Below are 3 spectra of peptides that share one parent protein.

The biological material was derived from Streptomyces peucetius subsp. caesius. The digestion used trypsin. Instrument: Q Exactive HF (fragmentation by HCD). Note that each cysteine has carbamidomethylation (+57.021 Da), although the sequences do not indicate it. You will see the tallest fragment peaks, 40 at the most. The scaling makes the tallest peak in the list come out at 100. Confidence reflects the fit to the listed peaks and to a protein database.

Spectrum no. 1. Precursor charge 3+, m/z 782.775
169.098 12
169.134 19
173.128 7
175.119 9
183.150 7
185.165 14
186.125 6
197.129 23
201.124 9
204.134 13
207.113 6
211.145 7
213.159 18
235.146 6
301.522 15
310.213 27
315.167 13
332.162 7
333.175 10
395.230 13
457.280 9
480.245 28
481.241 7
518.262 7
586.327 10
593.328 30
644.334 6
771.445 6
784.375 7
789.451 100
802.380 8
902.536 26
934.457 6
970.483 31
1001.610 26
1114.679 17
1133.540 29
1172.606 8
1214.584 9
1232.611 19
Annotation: 169.098 is int(PA) | 169.134 is int(PV-CO) | 173.128 is a2 | 183.150 is int(LP-CO) | 185.165 is int(VI-CO) | 186.125 is y2-H2O | 197.129 is int(PV) | 201.124 is b2 | 204.134 is y2 | 211.145 is int(LP) | 213.159 is int(VI) | 310.213 is int(VLP) | 315.167 is y3-H2O | 332.162 is int(PAY) | 333.175 is y3 | 395.230 is y7++ | 457.280 is int(PVLF) | 480.245 is y4 | 586.327 is int(PVLFE) | 593.328 is y5 | 644.334 is b7 | 771.445 is y7-H2O | 784.375 is b9-H2O | 789.451 is y7 | 802.380 is b9 | 902.536 is y8 | 970.483 is b11 | 1001.610 is y9 | 1114.679 is y10 | 1133.540 is b12 | 1214.584 is b13-H2O | 1232.611 is b13
Interpretation: ISSGLGEASPAYVIVLPVLFEGK
Confidence: 99%

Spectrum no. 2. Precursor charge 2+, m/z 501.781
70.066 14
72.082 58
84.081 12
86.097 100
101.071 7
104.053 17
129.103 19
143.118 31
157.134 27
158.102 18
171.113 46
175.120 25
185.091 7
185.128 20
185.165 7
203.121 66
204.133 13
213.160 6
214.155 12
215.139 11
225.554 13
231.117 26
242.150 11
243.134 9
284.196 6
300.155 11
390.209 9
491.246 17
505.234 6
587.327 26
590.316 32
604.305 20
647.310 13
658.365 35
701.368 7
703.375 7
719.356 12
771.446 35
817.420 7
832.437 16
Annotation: 72.082 is imm(V) | 84.081 is imm(K-NH3) | 86.097 is imm(L/I) | 129.103 is y1-H2O | 143.118 is a2 | 171.113 is b2 | 204.133 is y2 | 284.196 is b3 | 491.246 is y5 | 590.316 is y6 | 719.356 is y7 | 832.437 is y8
Interpretation: VALEVGTEGK
Confidence: 99%

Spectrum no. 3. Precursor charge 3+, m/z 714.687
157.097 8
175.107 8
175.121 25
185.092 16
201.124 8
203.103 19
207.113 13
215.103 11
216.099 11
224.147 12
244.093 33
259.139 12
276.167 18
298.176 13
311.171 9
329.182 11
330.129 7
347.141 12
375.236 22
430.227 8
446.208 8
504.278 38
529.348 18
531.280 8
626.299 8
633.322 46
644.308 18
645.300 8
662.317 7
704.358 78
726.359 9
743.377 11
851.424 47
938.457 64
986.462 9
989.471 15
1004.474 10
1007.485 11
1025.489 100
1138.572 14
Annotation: 175.107 is a2 | 175.121 is y1 | 185.092 is b2-H2O | 201.124 is int(LS) | 203.103 is b2 | 215.103 is int(VD) | 216.099 is int(NT) | 244.093 is int(DQ) | 259.139 is y2-NH3 | 276.167 is y2 | 298.176 is b3-H2O | 311.171 is int(TIN-H2O) | 329.182 is int(TIN) | 330.129 is int(AEE) | 347.141 is int(NTM) | 375.236 is y3 | 430.227 is b4 | 446.208 is int(NTMV) | 504.278 is y4 | 531.280 is b5 | 633.322 is y5 | 644.308 is b6-H2O | 662.317 is b6 | 704.358 is y6 | 743.377 is b7-H2O | 851.424 is y7 | 938.457 is y8 | 986.462 is b9-H2O | 1004.474 is b9 | 1007.485 is y9-H2O | 1025.489 is y9 | 1138.572 is y10
Interpretation: TTINTMVDQLSSFAEEVTR
Confidence: 99%

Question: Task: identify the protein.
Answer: histidine kinase (OGH68_27195, A0ABY6IFS0).